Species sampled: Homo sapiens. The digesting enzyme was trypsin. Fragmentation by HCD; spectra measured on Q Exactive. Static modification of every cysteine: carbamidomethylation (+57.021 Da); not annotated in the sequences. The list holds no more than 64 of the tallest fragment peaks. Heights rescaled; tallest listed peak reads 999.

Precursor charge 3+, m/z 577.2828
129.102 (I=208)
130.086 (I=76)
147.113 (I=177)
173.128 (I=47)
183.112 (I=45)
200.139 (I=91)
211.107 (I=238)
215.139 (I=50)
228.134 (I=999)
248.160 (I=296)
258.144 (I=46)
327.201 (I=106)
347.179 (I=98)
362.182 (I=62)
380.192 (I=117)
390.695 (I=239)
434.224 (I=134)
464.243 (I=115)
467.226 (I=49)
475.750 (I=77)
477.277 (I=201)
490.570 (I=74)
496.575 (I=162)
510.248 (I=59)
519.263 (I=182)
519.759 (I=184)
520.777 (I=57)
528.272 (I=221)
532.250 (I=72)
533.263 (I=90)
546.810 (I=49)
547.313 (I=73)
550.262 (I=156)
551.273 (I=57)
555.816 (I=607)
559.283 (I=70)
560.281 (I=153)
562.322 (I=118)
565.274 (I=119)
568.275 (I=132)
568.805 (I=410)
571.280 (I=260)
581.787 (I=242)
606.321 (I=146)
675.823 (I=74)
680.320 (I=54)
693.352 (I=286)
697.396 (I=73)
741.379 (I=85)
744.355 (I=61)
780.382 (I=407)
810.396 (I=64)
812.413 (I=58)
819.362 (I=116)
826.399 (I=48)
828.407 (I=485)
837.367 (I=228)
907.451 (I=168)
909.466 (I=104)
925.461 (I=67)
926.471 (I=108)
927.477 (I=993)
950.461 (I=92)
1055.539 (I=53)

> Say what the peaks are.
780.382 (y7); 693.352 (y6); 571.280 (precursor-H2O+++); 581.787 (y11++); 390.695 (y7++); 837.367 (b8); 129.102 (y1-H2O); 477.277 (y4); 147.113 (y1); 496.575 (y14+++); 550.262 (b5-H2O); 606.321 (y5); 568.275 (b5); 380.192 (b3); 819.362 (b8-H2O); 347.179 (y6++); 950.461 (b9); 533.263 (y10++); 475.750 (y9++); 130.086 (y1-NH3); 675.823 (y13++); 362.182 (b3-H2O); 744.355 (y14++); 510.248 (b10-H2O++); 215.139 (a2); 467.226 (b4); 258.144 (internal GLS)

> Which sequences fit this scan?
ELHSTPN(+0.98)GLSSESSRK
How sure: 0.98